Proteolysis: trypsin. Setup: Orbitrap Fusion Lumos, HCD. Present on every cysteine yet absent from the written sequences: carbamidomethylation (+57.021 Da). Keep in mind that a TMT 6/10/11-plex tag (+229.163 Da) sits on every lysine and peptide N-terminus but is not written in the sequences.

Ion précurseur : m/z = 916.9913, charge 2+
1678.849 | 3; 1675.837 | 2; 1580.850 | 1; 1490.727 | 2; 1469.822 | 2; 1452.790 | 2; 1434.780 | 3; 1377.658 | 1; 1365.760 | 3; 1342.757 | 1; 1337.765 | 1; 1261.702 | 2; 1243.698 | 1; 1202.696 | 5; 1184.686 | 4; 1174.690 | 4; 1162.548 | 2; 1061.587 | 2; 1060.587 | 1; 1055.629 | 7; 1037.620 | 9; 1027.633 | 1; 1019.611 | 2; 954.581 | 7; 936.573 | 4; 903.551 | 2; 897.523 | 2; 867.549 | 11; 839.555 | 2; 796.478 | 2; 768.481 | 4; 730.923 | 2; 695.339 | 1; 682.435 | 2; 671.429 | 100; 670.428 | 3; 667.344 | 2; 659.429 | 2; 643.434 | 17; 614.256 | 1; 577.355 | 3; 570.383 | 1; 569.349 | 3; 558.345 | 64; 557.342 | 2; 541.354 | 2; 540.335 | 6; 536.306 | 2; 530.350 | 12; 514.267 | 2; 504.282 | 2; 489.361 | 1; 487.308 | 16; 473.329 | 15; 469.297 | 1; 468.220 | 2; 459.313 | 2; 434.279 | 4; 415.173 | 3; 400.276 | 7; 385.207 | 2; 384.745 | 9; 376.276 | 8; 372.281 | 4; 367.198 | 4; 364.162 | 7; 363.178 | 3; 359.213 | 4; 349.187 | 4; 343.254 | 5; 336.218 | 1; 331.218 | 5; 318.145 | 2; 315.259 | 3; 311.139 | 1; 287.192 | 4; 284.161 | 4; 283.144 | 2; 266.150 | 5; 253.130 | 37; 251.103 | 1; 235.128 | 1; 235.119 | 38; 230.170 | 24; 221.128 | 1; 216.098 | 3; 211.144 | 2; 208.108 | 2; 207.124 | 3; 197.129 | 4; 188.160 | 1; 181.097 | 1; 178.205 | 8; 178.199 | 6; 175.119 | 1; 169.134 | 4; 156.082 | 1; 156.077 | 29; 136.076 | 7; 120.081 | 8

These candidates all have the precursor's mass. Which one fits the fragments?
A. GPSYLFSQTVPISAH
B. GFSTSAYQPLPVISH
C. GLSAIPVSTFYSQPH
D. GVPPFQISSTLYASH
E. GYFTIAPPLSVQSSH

GLSAIPVSTFYSQPH, labeled C.

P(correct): 99%
Peak annotations:
- y1, 156.08
- y2, 253.13
- y4, 468.22
- y10, 1162.55
- b1, 287.19
- b2, 400.28
- b3, 487.31
- b4, 558.35
- b5, 671.43
- b6, 768.48
- b7, 867.55
- b8, 954.58
- b9, 1055.63
- b10, 1202.70
- b11, 1365.76
- b12, 1452.79
- b13, 1580.85
- y2-H2O, 235.12
- y3-H2O, 363.18
- y3-NH3, 364.16
- y5-NH3, 614.26
- b3-H2O, 469.30
- b4-H2O, 540.34
- b8-H2O, 936.57
- b9-H2O, 1037.62
- b10-H2O, 1184.69
- b12-H2O, 1434.78
- a2, 372.28
- a3, 459.31
- a4, 530.35
- a5, 643.43
- a7, 839.56
- a9, 1027.63
- a11, 1337.77
- internal PV-CO, 169.13
- internal PV, 197.13
- internal IP, 211.14
- internal SQ, 216.10
- internal YS, 251.10
- internal PVS-H2O, 266.15
- internal FY-CO, 283.14
- internal PVS, 284.16
- internal FY, 311.14
- internal PVST, 385.21
- internal PVSTFY, 695.34
- imm. F, 120.08
- imm. Y, 136.08
- whole tag, 230.17